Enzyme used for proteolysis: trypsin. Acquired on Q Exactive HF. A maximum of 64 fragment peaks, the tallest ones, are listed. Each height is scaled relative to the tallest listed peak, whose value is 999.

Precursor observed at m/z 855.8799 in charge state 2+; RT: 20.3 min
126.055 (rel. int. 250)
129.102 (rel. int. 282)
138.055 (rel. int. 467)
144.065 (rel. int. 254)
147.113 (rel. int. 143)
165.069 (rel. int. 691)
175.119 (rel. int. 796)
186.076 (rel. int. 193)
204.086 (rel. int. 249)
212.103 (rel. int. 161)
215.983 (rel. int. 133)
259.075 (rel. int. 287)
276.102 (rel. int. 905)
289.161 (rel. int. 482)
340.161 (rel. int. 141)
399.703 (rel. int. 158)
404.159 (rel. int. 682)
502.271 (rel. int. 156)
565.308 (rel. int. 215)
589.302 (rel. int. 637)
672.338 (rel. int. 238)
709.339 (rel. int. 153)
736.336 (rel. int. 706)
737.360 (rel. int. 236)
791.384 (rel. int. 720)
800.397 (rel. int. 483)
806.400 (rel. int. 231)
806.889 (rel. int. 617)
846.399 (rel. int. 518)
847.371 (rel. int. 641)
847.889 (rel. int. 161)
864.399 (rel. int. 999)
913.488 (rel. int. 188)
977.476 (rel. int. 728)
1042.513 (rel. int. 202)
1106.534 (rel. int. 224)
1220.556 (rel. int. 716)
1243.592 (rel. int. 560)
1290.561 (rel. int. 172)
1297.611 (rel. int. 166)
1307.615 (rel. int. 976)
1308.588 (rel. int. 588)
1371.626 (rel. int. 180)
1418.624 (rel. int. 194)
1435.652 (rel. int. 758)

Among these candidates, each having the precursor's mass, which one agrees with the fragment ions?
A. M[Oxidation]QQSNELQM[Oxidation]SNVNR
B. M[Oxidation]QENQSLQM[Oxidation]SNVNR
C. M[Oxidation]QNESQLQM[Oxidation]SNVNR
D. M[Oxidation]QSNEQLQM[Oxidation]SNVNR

A, M[Oxidation]QQSNELQM[Oxidation]SNVNR. Matched ions (b and y): 14 for A, 10 for B, 10 for C and 10 for D.

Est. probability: 99%
Annotation: y7 at 864.399 | y11 at 1307.615 | b2 at 276.102 | y1 at 175.119 | y12 at 1435.652 | y8 at 977.476 | y10 at 1220.556 | y6 at 736.336 | b3 at 404.159 | b7 at 847.371 | y5 at 589.302 | y11-CH4SO at 1243.592 | y7-H2O at 846.399 | y7-CH4SO at 800.397 | y2 at 289.161 | b2-NH3 at 259.075 | y6-CH4SO at 672.338 | y9 at 1106.534 | y12-NH3 at 1418.624 | y8-CH4SO at 913.488 | y11-NH3 at 1290.561 | b2-CH4SO at 212.103 | y4 at 502.271 | y12-H2O²⁺ at 709.339 | b3-CH4SO at 340.161